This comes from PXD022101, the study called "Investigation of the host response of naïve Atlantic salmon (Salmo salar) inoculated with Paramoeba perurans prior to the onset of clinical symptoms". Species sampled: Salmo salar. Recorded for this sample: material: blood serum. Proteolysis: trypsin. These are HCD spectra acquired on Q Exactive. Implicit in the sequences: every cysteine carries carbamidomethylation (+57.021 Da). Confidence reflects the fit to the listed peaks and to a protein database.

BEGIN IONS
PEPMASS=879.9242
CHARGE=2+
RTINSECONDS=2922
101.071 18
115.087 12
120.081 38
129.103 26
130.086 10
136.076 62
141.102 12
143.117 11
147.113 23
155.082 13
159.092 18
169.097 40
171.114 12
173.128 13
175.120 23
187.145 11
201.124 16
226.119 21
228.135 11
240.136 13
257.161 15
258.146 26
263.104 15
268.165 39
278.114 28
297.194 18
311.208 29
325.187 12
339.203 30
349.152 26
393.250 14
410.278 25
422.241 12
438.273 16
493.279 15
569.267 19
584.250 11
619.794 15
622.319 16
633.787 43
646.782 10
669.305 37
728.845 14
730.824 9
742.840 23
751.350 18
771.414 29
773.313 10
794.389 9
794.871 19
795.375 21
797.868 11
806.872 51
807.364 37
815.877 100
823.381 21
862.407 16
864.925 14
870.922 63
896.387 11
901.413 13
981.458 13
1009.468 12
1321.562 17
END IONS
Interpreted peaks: immonium Q = 101.071; immonium F = 120.081; y1-H2O = 129.103; y1-NH3 = 130.086; a2 = 143.117; y1 = 147.113; b2 = 171.114; internal GPA = 226.119; y2-H2O = 257.161; y2-NH3 = 258.146; b3 = 268.165; a4 = 311.208; internal GPAV = 325.187; b4 = 339.203; a5 = 410.278; y3 = 422.241; b5 = 438.273; y4 = 493.279; y5 = 622.319; y14²⁺ = 794.871; y14²⁺ iso1 = 795.375; y15²⁺ = 823.381; precursor-H2O²⁺ = 870.922; b9 = 896.387; b10 = 1009.468; y11 = 1321.562
Candidates, best first:
1. LGPAVFSADIQEAFQK + a potassium ion in place of a proton (+37.956 Da) (site open), probability 90%
Neutral mass: 1757.834 Da